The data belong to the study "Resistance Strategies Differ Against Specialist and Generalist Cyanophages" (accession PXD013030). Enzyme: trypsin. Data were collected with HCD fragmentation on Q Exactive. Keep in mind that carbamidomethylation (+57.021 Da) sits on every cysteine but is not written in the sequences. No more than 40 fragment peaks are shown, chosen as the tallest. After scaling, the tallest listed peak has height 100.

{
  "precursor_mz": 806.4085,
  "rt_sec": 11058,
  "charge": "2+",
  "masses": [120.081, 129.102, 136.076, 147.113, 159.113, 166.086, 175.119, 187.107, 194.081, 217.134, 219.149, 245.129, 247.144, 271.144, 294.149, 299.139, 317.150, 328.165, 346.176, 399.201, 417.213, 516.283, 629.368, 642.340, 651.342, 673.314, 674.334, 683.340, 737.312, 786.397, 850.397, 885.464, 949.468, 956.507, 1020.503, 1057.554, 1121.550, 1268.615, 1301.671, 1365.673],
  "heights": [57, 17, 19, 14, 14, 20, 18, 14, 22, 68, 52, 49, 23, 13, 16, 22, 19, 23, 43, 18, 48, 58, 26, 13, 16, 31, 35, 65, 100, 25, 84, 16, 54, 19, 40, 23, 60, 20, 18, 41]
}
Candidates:
* VFPFTAVIGQEEM[Oxidation]K 99%
Mods: oxidation on M13; Chemical formula: C74H114N16O22S; Calculated mass: 1610.8014 Da; Precursor mass error: +0.6 ppm; Share of listed intensity explained: 86%; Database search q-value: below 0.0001
Marked peaks: 120.081: F immonium, 129.102: y1-H2O+, 147.113: y1+, 217.134: int. FP-CO, 219.149: a2+, 245.129: int. FP, 247.144: b2+, 294.149: y2+, 328.165: int. PFT-H2O, 346.176: int. PFT, 417.213: int. PFTA, 516.283: int. PFTAV, 629.368: int. PFTAVI, 651.342: y12-CH4SO++, 673.314: y6-CH4SO+, 674.334: y12-H2O++, 683.340: y12++, 737.312: y6+, 786.397: y7-CH4SO+, 850.397: y7+, 885.464: y8-CH4SO+, 949.468: y8+, 956.507: y9-CH4SO+, 1020.503: y9+, 1057.554: y10-CH4SO+, 1121.550: y10+, 1268.615: y11+, 1301.671: y12-CH4SO+, 1365.673: y12+